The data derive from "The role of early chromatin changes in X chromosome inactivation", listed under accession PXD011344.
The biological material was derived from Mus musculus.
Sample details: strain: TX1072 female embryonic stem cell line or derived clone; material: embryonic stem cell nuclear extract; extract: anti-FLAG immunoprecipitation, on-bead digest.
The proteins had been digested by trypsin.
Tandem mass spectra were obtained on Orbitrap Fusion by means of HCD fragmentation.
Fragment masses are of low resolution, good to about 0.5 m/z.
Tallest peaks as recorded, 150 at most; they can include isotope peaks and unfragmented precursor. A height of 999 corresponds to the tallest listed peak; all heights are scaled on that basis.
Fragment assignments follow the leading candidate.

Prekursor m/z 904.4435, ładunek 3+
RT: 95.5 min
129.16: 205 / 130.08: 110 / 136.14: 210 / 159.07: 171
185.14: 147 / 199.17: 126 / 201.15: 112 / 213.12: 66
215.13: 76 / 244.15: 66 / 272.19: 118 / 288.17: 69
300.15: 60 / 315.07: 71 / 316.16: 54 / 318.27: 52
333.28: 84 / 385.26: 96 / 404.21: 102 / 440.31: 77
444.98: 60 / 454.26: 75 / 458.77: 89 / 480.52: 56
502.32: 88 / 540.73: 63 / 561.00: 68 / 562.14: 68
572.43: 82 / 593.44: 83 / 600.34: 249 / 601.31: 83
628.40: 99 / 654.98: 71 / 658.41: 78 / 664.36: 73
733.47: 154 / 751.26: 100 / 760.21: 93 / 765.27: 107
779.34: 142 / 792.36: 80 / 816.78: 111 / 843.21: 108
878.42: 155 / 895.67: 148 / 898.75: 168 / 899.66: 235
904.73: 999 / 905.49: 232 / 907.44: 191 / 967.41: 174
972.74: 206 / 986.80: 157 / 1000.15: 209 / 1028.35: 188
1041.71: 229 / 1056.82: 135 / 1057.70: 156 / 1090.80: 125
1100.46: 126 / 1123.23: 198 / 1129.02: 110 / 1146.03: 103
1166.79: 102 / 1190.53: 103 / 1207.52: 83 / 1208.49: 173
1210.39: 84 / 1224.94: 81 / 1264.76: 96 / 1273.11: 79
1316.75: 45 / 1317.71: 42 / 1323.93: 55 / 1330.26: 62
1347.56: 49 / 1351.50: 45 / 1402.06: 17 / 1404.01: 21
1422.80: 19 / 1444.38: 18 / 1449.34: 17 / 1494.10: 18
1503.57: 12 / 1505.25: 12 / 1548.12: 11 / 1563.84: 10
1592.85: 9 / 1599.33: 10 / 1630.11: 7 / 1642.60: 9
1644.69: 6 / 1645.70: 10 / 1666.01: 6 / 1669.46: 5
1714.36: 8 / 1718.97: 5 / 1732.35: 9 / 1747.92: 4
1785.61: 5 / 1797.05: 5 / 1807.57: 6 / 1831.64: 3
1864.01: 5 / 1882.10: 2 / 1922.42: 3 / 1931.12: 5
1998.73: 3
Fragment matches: 333.28 y2 +WK | 404.21 y3 +A | 600.34 y5 +PV | 899.66 y7 +WI | 1028.35 y8 +E | 967.41 y15(2+) | 385.26 b3 +DLR | 779.34 b6 +EQH | 458.77 b7(2+) +H | 502.32 b8(2+) +S | 1998.73 b15 | 1000.15 b15(2+) | 1056.82 b16(2+) +I | 1190.53 b19(2+) +PVA | 129.16 y1-H2O | 315.07 y2-H2O | 201.15 a2 | 733.47 b11(2+) or y17(3+) | 1146.03 b18-NH3(2+) or b18-H2O(2+) | 159.07 imm(W) | 601.31 y5 M+1
Matches:
* DLREQHHSFWEFAEWIPVAWK [99%]
Mods: none
Chemical formula: C130H175N33O32
Share of listed intensity explained: 28%
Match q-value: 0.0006